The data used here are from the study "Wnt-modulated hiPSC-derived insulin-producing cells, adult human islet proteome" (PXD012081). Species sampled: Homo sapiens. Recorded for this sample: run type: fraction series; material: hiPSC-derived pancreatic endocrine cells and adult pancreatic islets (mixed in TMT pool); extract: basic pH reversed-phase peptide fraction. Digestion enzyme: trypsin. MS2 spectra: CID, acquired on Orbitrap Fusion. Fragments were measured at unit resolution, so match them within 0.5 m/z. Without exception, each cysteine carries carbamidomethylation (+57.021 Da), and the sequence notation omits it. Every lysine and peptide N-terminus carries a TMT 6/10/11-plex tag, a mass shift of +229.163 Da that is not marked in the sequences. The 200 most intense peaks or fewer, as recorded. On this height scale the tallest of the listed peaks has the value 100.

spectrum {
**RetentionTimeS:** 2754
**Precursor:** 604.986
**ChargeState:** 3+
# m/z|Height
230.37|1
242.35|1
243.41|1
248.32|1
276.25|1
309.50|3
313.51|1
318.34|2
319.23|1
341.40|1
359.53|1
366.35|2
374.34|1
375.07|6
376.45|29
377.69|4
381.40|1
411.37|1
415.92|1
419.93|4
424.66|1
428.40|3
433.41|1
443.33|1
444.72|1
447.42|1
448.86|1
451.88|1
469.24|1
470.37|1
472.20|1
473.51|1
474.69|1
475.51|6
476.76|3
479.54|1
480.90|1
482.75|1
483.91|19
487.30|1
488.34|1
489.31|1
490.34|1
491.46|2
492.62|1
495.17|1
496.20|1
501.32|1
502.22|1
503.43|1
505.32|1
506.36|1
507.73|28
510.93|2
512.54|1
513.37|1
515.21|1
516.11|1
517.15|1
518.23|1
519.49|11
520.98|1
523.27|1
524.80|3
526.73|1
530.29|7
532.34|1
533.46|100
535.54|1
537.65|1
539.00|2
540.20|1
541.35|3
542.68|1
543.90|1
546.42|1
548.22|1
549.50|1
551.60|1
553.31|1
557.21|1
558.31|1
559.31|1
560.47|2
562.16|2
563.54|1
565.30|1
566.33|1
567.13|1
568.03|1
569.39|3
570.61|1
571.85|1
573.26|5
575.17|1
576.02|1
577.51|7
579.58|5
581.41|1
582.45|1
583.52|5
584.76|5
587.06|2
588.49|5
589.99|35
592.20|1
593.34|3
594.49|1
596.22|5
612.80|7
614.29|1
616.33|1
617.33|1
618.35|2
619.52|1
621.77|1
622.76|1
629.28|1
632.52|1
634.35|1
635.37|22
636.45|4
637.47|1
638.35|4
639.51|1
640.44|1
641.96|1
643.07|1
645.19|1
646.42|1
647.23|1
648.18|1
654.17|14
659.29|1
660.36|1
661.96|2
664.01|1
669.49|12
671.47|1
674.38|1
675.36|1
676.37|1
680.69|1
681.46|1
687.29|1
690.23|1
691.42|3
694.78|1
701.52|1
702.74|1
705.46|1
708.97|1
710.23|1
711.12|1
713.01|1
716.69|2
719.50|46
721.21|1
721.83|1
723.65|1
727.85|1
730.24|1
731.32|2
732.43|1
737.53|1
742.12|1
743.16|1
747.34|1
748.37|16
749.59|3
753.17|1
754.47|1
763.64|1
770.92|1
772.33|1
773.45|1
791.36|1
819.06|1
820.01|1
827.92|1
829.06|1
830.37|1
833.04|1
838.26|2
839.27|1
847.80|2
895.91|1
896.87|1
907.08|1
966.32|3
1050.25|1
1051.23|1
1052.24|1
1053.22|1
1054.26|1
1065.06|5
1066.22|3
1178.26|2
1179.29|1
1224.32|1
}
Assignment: EM(ox)GQM(ox)QVLQMK, probability 0.99
Modified residues: oxidation on M2 and oxidation on M5; Molecular formula: C70[13C]8H135N17[15N]2O23S3; Bond coverage: 6 of 10; Species: Homo sapiens; Precursor neutral mass: 1811.936 Da; Residues the ladder does not order: E1-Q4, Q9-M10
Labelled peaks:
b7^2	533.46
b10^2	719.50
b8^2	589.99
y1	376.45
y3	635.37
b6^2	483.91
y4	748.37
b9^2 or y9^2	654.17
y3 13C	636.45
b5^2	419.93
b6	966.32
b4	691.42
y3-NH3	618.35
y3^2	318.34
y3-NH3 13C	619.52